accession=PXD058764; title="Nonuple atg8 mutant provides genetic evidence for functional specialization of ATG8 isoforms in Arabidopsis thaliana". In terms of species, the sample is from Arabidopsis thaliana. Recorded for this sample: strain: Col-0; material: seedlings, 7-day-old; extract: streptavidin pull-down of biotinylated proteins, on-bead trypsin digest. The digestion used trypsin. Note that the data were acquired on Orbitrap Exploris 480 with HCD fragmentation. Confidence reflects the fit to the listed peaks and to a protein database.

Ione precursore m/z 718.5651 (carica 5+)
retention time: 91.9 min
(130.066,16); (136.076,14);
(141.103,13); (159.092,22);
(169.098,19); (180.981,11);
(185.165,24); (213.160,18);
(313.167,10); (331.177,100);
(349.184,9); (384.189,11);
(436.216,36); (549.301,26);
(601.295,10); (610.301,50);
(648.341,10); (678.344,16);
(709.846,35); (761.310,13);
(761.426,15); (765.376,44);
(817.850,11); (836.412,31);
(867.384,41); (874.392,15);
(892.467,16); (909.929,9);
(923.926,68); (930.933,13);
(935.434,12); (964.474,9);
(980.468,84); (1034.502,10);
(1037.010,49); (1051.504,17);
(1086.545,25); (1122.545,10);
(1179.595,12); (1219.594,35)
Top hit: IVDDSMIGEHAQHNDAILLVVVPASQASEISSSR [90%]
Molecular formula: C152H250N44O54S
Monoisotopic mass: 3587.7890 Da
Precursor mass error: +0.0 ppm
Intensity explained: 75%
Residues whose order the peaks leave open: I1-V2, D3-A16, S32-R34
Peak assignments: 141.10 internal-PA-CO, 169.10 internal-PA, 185.17 a2, 213.16 b2, 331.18 y3-H2O, 349.18 y3, 384.19 internal-PASQ, 436.22 y4, 549.30 y5, 601.30 y12-H2O^2, 610.30 y12^2, 678.34 y6, 765.38 y7, 836.41 y8, 867.38 b16^2, 923.93 b17^2, 964.47 y9, 980.47 b18^2, 1037.01 b19^2, 1051.50 y10, 1086.55 b20^2, 1122.55 y11, 1219.59 y12